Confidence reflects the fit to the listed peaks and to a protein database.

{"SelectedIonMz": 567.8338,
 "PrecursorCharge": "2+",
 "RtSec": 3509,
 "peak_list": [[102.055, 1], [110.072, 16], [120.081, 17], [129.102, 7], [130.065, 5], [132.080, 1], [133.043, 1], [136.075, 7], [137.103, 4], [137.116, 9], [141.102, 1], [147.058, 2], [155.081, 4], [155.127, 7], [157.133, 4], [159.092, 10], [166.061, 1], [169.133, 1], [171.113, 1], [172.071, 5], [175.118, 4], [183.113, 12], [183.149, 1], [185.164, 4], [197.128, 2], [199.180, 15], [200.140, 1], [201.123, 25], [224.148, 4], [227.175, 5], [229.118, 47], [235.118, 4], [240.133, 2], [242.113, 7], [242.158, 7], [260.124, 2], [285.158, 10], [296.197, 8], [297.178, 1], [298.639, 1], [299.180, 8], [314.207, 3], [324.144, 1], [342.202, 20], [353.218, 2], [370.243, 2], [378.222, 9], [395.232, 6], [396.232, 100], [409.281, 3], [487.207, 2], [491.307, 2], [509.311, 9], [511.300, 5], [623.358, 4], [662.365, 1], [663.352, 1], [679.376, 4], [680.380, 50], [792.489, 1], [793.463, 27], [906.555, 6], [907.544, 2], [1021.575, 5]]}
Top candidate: LDLLGNLPGSK(+8)
Confidence: 0.99
Mods: a heavy SILAC label on K11 | Monoisotopic mass: 1133.6536 Da | Cleavages seen: 10 of 10 | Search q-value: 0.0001 | Organism: Homo sapiens | Measured neutral mass: 1133.653 Da | Stretches of unproven order: none
Labelled peaks: {"137.116": "y1-H2O", "155.081": "internal PG", "155.127": "y1", "171.113": "internal LG", "172.071": "internal GN", "199.180": "internal LL-CO", "201.123": "a2", "224.148": "y2-H2O", "227.175": "internal LL", "229.118": "b2", "242.113": "internal PGS", "242.158": "y2", "299.180": "y3", "314.207": "a3", "342.202": "b3", "378.222": "y4-H2O", "396.232": "y4", "491.307": "y5-H2O", "509.311": "y5", "623.358": "y6", "662.365": "y7-H2O", "663.352": "y7-NH3", "680.380": "y7", "793.463": "y8", "906.555": "y9", "1021.575": "y10"}

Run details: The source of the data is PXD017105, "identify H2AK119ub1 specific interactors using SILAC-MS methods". Species sampled: Homo sapiens. Sample details: strain: HEK293T; material: nuclear extract pull-down; extract: mononucleosome pull-down, in-gel digest; bait: H2AK119ub1 mononucleosome and unmodified H2A mononucleosome mixed. Protease: trypsin. The instrument was Q Exactive, and the fragmentation method was HCD.